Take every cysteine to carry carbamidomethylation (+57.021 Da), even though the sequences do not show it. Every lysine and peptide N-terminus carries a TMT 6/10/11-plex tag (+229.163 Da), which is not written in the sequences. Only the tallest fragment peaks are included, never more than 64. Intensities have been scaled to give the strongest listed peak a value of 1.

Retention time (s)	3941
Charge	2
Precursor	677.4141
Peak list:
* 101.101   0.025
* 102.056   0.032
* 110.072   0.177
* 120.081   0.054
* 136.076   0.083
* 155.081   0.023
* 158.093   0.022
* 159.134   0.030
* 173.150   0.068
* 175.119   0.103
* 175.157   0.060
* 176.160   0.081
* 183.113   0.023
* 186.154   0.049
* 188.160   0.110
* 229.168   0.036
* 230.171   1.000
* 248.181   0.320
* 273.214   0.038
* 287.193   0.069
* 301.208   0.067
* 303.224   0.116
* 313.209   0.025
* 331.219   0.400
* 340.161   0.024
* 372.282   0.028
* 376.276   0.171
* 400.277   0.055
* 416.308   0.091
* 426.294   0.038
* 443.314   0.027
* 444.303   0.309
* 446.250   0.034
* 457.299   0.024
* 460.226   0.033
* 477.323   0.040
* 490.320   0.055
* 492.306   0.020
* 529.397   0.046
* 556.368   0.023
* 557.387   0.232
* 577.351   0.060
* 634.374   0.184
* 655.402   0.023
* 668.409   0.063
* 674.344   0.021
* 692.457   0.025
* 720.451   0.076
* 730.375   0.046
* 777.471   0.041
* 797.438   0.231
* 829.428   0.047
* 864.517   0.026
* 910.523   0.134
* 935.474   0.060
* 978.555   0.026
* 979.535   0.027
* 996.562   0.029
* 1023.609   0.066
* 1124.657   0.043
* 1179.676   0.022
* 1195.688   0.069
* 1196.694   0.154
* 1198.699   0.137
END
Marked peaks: 376.28 (y1 +K), 577.35 (y3 +NS), 634.37 (y4 +G), 797.44 (y5 +Y), 910.52 (y6 +I), 1023.61 (y7 +I), 331.22 (b1 +T), 444.30 (b2 +I), 557.39 (b3 +I), 720.45 (b4 +Y), 777.47 (b5 +G), 978.56 (b7 +NS), 426.29 (b2-H2O), 303.22 (a1), 416.31 (a2), 529.40 (a3), 692.46 (a4), 668.41 (precursor-H2O++), 136.08 (immonium Y), 230.17 (intact tag)
Ranking:
1. TIIYGNSK (prob. 95%)
Modified residues: only the fixed ones | Elemental formula: C56[13C]8H106N12[15N]2O17 | Calculated monoisotopic mass: 1352.8069 Da | Mass error: +4.9 ppm | Share of listed intensity explained: 58% | Bond coverage: 6 of 7 | Source protein: Ig lamda chain variable region (A0A6B9SE32) | Position in protein: 49-56

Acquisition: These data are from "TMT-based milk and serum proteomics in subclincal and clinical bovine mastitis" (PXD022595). Species of origin: Bos taurus. Conditions of this sample: material: serum. Enzyme used for proteolysis: trypsin. Spectra from Q Exactive.